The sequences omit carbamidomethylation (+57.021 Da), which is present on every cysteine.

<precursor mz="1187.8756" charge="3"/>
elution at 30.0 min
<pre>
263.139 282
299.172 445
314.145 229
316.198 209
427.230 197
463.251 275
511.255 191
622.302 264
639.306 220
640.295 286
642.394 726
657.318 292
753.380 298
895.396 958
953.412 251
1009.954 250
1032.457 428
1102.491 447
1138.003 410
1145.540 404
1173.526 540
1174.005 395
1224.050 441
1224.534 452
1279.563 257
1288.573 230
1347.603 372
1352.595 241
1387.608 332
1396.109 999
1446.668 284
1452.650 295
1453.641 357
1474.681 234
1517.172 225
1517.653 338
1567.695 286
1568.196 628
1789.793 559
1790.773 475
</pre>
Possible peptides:
#1 LNAQTEISEQTAAGELDGGNDVSDLHSSEETNTK with an M+1 precursor (confidence 90%)
Modifications: none | Elemental formula: C143H230N42O64 | Calculated monoisotopic mass: 3559.6034 Da | Protein match: Telomere-associated protein RIF1 (RIF1, Q5UIP0) | Species: Homo sapiens | Residues whose order the peaks leave open: L1-A3, E9-Q10, G14-D17, G18-D21, S23-D24, S27-E30, T31-K34
Peak identities:
b3 299.17
internal-NAQ 314.15
b4 427.23
y4 463.25
b5-NH3 511.26
b6-H2O 639.31
b6-NH3 640.30
b6 657.32
b7-NH3 753.38
y8 895.40
y9 1032.46
y21^2 1102.49
y22^2 1138.00
y10 1145.54
y23^2 1173.53
y24^2 1224.05
y25-NH3^2 1279.56
y12 1347.60
y26^2 1352.60
y27-NH3^2 1387.61
y27^2 1396.11
y13 1446.67
y28^2 1452.65
y29^2 1517.17
y30^2 1567.70
y30^2 isotope 1568.20
y17 1789.79

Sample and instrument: Organism(s): Homo sapiens. Experimental condition: run type: fraction series; strain: MHCC97H; material: cells; health: hepatocellular carcinoma; method: Q Exactive, data-dependent LC-MS/MS; fraction: fraction 18. Fragmentation used: HCD.